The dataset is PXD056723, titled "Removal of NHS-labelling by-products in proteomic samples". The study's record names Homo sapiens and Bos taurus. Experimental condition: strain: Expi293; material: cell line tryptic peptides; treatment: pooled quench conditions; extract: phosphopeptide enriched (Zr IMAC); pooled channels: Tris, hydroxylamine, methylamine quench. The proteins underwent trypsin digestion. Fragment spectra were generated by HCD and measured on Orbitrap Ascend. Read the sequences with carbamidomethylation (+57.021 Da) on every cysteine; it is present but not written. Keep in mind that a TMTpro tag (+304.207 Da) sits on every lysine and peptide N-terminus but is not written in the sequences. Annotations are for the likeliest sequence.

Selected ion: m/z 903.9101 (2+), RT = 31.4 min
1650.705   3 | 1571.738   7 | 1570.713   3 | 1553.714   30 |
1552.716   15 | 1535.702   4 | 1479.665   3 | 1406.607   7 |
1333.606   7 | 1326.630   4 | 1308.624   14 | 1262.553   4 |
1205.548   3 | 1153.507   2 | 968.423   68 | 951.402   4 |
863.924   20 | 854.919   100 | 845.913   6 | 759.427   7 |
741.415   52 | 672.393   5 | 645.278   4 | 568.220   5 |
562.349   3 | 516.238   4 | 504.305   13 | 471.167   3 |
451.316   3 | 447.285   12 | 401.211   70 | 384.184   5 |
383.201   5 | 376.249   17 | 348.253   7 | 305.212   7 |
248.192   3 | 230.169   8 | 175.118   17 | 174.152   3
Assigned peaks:
175.118	y1 +R
401.211	y3 +PE
516.238	y4 +D
645.278	y5 +E
968.423	y8 +PPE
376.249	b1 +A
447.285	b2 +A
504.305	b3 +G
672.393	b5 +PA
1406.607	b11
383.201	y3-H2O
384.184	y3-NH3
951.402	y8-NH3
1262.553	y12-H3PO4
741.415	b6-H3PO4
1308.624	b11-H3PO4
348.253	a1
854.919	prec-H3PO4^2
471.167	internal PEED
568.220	internal PPEED
305.212	cleaved tag
Suggested sequence: AAGPAS(ph)PPEEDPER (prob. 0.99)
Modifications: phosphorylation on S6; Molecular formula: C67[13C]7H117N18[15N]2O30P; Monoisotopic mass: 1805.8158 Da; Explained intensity: 76%; Backbone bonds with an ion: 9 of 13; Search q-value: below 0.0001; Protein match: Zinc finger protein 512B (ZNF512B, Q96KM6); Residues: 404-417; Organism: Homo sapiens; Neutral mass: 1805.806 Da